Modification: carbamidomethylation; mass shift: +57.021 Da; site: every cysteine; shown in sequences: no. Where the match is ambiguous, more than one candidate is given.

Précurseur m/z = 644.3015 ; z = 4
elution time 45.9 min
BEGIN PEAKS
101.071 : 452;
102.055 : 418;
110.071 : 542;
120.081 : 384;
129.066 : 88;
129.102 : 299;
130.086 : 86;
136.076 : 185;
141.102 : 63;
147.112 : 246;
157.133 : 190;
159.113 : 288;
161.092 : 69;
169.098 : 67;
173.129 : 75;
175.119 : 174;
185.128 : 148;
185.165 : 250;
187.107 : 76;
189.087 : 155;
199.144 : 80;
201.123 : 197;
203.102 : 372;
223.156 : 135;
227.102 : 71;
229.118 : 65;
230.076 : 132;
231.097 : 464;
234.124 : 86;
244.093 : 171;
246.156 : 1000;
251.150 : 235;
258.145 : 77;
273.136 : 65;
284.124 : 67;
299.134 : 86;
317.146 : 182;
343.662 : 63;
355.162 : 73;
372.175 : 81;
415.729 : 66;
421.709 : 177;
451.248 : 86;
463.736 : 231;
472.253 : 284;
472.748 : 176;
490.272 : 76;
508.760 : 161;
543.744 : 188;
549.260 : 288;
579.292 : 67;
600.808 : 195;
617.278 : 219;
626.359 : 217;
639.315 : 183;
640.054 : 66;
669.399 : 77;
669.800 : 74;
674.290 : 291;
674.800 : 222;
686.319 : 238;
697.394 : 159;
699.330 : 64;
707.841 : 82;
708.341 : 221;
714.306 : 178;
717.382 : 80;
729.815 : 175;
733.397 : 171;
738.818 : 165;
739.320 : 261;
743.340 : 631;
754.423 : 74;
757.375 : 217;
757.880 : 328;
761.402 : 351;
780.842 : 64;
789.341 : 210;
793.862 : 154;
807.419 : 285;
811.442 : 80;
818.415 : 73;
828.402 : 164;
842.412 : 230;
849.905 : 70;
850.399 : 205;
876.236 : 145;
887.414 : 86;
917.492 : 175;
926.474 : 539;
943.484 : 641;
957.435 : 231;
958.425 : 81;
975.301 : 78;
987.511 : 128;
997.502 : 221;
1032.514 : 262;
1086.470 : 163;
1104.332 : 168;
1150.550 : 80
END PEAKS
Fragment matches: 175.119: y1, 246.156: y2, 549.260: y5, 686.319: y6, 343.662: y6++, 743.340: y7, 372.175: y7++, 842.412: y8, 421.709: y8++, 957.435: y9, 1086.470: y10, 543.744: y10++, 617.278: y11++, 674.290: y12++, 738.818: y13++, 789.341: y14++, 626.359: b5, 697.394: b6, 754.423: b7, 811.442: b8, 926.474: b9, 463.736: b9++, 997.502: b10, 729.815: y13-H2O++, 780.842: y14-NH3++, 185.165: a2, 669.399: a6, 640.054: precursor-NH3++++, 230.076: internal GGD, 244.093: internal GDA, 101.071: Q immonium, 102.055: E immonium, 110.071: H immonium, 120.081: F immonium, 739.320: y13++ iso1
ID: VLREQAGGDATENFEDVGHSTDAR
Reliability: very strong, 99%
Molecular formula: C105H164N34O42
Calculated monoisotopic mass: 2573.1742 Da
Mass error: +1.0 ppm
Share of listed intensity explained: 46%
Source protein: Cytochrome b5 (CYB5A, P00167)
Residues: 50-73
Protein's organism: Homo sapiens
Order not fixed by the main ion series: V1-Q5, S20-D22
Likely also present: TSQVVEQDVPEEVDRAK [z=3] - 147.112: y1, 189.087: b2, 317.146: b3, 717.382: y6, 887.414: b8, 943.484: y8

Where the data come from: Sample from Homo sapiens. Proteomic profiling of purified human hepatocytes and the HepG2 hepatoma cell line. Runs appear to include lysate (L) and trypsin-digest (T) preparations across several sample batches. Sample conditions: method: Q Exactive, LC-MS/MS. Ion dissociation was performed by HCD.